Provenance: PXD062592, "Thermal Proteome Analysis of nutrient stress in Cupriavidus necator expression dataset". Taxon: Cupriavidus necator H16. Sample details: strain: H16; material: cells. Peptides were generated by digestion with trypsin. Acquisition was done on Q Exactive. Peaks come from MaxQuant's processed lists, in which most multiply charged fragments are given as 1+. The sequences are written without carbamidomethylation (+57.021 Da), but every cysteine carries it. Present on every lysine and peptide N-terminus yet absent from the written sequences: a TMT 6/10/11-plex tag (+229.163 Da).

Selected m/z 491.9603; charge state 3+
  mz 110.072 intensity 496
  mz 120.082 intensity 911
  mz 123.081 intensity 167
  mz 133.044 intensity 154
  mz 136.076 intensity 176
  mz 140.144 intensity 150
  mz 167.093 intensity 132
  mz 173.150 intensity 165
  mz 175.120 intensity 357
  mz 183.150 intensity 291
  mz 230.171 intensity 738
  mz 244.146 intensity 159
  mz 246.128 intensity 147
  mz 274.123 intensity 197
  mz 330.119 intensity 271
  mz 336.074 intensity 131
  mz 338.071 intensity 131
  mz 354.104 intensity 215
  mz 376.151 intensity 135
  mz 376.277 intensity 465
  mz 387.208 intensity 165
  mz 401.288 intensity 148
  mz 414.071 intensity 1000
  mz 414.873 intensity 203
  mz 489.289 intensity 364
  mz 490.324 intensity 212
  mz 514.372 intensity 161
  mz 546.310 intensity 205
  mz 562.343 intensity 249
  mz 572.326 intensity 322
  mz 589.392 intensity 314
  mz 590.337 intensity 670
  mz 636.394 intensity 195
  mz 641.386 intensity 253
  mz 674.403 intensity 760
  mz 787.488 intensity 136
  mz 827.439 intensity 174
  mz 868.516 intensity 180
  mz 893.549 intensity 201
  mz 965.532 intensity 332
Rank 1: TTGTPICLLIR
Estimated confidence: 99%
Modifications: only the fixed ones | Elemental formula: C62[13C]4H117N16[15N]O18S | Precursor mass error: +0.2 ppm | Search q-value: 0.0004 | Observed mass: 1472.859 Da
Identified fragments:
  mz 110.072 intensity 496 "n/a"
  mz 120.082 intensity 911 "n/a"
  mz 123.081 intensity 167 "n/a"
  mz 133.044 intensity 154 "Imm-C(cam)"
  mz 136.076 intensity 176 "n/a"
  mz 140.144 intensity 150 "n/a"
  mz 167.093 intensity 132 "n/a"
  mz 173.150 intensity 165 "n/a"
  mz 175.120 intensity 357 "y1"
  mz 183.150 intensity 291 "n/a"
  mz 230.171 intensity 738 "cleaved tag"
  mz 244.146 intensity 159 "n/a"
  mz 246.128 intensity 147 "n/a"
  mz 274.123 intensity 197 "n/a"
  mz 330.119 intensity 271 "n/a"
  mz 336.074 intensity 131 "n/a"
  mz 338.071 intensity 131 "n/a"
  mz 354.104 intensity 215 "n/a"
  mz 376.151 intensity 135 "n/a"
  mz 376.277 intensity 465 "n/a"
  mz 387.208 intensity 165 "int(ICL)"
  mz 401.288 intensity 148 "y3"
  mz 414.071 intensity 1000 "n/a"
  mz 414.873 intensity 203 "n/a"
  mz 489.289 intensity 364 "b3"
  mz 490.324 intensity 212 "n/a"
  mz 514.372 intensity 161 "y4"
  mz 546.310 intensity 205 "n/a"
  mz 562.343 intensity 249 "a4"
  mz 572.326 intensity 322 "n/a"
  mz 589.392 intensity 314 "n/a"
  mz 590.337 intensity 670 "b4"
  mz 636.394 intensity 195 "n/a"
  mz 641.386 intensity 253 "n/a"
  mz 674.403 intensity 760 "y5"
  mz 787.488 intensity 136 "y6"
  mz 827.439 intensity 174 "n/a"
  mz 868.516 intensity 180 "n/a"
  mz 893.549 intensity 201 "n/a"
  mz 965.532 intensity 332 "n/a"